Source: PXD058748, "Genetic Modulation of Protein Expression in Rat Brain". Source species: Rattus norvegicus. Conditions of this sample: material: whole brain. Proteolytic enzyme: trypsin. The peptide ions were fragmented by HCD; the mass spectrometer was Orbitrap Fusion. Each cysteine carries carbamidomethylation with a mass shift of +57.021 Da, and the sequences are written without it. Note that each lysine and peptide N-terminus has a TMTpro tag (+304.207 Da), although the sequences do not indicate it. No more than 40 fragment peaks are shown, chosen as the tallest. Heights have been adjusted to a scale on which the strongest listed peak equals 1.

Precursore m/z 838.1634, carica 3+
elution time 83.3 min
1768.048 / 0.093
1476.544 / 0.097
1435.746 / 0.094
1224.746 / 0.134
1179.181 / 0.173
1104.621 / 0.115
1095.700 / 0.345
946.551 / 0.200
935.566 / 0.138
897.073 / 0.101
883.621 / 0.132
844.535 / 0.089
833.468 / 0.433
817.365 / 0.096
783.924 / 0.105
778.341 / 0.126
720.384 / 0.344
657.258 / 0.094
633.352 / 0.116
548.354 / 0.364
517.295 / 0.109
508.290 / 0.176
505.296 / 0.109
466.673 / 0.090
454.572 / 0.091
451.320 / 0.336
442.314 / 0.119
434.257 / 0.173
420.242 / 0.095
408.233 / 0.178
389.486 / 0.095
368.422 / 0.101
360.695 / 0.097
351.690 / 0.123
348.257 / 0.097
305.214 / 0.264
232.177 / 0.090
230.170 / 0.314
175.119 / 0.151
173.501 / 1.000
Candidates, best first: {"EAQSLISAAIEPDKK": "99%"}
PTMs: only the fixed ones
Explained intensity: 44%
Bond coverage: 11 of 14
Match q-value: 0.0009
Organism: Rattus norvegicus
Precursor neutral mass: 2511.468 Da
Peak annotations:
305.214: cleaved tag
434.257: b1
442.314: y2++
451.320: y1
505.296: b2
548.354: y4++
633.352: b3
720.384: b4
833.468: b5
883.621: y2
946.551: b6
1095.700: y4
1104.621: b8
1224.746: y5